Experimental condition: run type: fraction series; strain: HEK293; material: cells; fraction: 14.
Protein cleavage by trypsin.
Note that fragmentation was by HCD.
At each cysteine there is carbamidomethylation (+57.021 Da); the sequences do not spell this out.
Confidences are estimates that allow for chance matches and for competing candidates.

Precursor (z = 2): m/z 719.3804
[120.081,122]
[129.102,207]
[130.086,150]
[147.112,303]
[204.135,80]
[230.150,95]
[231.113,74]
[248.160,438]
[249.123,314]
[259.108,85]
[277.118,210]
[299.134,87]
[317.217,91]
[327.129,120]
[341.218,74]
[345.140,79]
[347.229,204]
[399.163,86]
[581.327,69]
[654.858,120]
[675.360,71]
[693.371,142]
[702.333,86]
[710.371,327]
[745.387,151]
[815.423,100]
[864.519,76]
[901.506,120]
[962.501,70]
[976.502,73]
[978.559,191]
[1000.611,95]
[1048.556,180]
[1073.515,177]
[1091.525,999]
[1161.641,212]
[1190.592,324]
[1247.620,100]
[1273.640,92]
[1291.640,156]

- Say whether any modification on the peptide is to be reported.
  Reportable modification: yes; deamidation on Q1.

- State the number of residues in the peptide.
  11 residues.

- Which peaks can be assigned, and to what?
  y1 +K (147.112), y2 +T (248.160), y3 +V (347.229), y6 +PWD (745.387), y8 +FR (1048.556), y9 +L (1161.641), y9(2+) (581.327), y10(2+) +F (654.858), b2 +Q[+0.9840]F (277.118), b5 +LFR (693.371), b7 +PW (976.502), b8 +D (1091.525), b9 +V (1190.592), b10 +T (1291.640), y1-18 (129.102), y1-17 (130.086), y2-18 (230.150), b2-18 (259.108), b5-18 (675.360), b8-18 (1073.515), b10-18 (1273.640), a2 (249.123), parent-18(2+) (710.371), internal PWD (399.163), imm. F (120.081)

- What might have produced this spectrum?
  {"Q[+0.9840]FLFRPWDVTK": "high"}

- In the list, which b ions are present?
  b2, b5, b7, b8, b9 and b10.

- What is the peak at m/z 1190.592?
  Ion b9 is the peak at m/z 1190.592: the first 9 residues (QFLFRPWDV), charge 1+.

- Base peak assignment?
  The signal at m/z 1091.525 corresponds to b8, namely the first 8 residues (QFLFRPWD), charge 1+.

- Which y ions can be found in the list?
  y1, y2, y3, y6, y8, y9 and y10.